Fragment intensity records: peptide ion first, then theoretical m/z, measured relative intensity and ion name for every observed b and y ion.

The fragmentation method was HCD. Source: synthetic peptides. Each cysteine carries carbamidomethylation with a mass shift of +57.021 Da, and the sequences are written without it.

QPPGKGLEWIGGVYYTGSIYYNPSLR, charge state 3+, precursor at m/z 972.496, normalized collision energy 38
> 175.1190: 69 <y1>
> 226.1186: 10 <b2>
> 288.2030: 9 <y2>
> 323.1714: 5 <b3>
> 380.1928: 7 <b4>
> 472.2878: 63 <y4>
> 565.3093: 4 <b6>
> 582.3140: 16 <b11^2+>
> 586.3307: 45 <y5>
> 749.3940: 55 <y6>
> 912.4574: 100 <y7>
> 1025.5415: 22 <y8>
> 1112.5735: 21 <y9>
> 1169.5950: 60 <y10>
> 1270.6426: 48 <y11>
> 1433.7059: 22 <y12>
> 1596.7693: 13 <y13>

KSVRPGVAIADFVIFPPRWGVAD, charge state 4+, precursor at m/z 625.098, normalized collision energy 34
> 134.0448: 20 <y1>
> 205.0819: 10 <y2>
> 398.2454: 4 <b8^2+>
> 449.2325: 44 <y8^2+>
> 454.7874: 11 <b9^2+>
> 471.3038: 5 <b4>
> 490.3060: 10 <b10^2+>
> 522.7667: 4 <y9^2+>
> 547.8195: 88 <b11^2+>
> 621.3537: 97 <b12^2+>
> 670.8879: 82 <b13^2+>
> 703.3522: 9 <y6>
> 724.4464: 3 <b7>
> 727.4299: 18 <b14^2+>
> 759.8906: 4 <y13^2+>
> 795.4835: 7 <b8>
> 800.4050: 39 <y7>
> 897.4577: 100 <y8>
> 908.5676: 5 <b9>
> 1044.5261: 36 <y9>
> 1094.6317: 18 <b11>
> 1157.6102: 10 <y10>
> 1241.7001: 7 <b12>
> 1340.7686: 4 <b13>

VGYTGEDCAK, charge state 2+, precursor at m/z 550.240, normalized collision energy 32
> 147.1128: 6 <y1>
> 157.0972: 28 <b2>
> 218.1499: 7 <y2>
> 320.1605: 17 <b3>
> 340.1394: 1 <y6^2+>
> 378.1806: 28 <y3>
> 390.6633: 8 <y7^2+>
> 421.2082: 7 <b4>
> 472.1949: 7 <y8^2+>
> 478.2296: 1 <b5>
> 493.2075: 23 <y4>
> 500.7057: 1 <y9^2+>
> 607.2722: 1 <b6>
> 622.2501: 12 <y5>
> 679.2715: 100 <y6>
> 722.2991: 1 <b7>
> 780.3193: 98 <y7>
> 943.3826: 22 <y8>
> 953.3669: 1 <b9>
> 1000.4041: 65 <y9>

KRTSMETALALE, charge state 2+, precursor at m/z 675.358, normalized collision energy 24
> 148.0604: 22 <y1>
> 261.1445: 37 <y2>
> 285.2033: 1 <b2>
> 332.1816: 7 <y3>
> 445.2657: 3 <y4>
> 453.2291: 11 <b8^2+>
> 509.7711: 39 <b9^2+>
> 516.3028: 2 <y5>
> 545.2897: 100 <b10^2+>
> 601.8317: 93 <b11^2+>
> 733.3661: 4 <b6>
> 834.4138: 3 <b7>
> 905.4509: 9 <b8>
> 1018.5350: 18 <b9>
> 1089.5721: 32 <b10>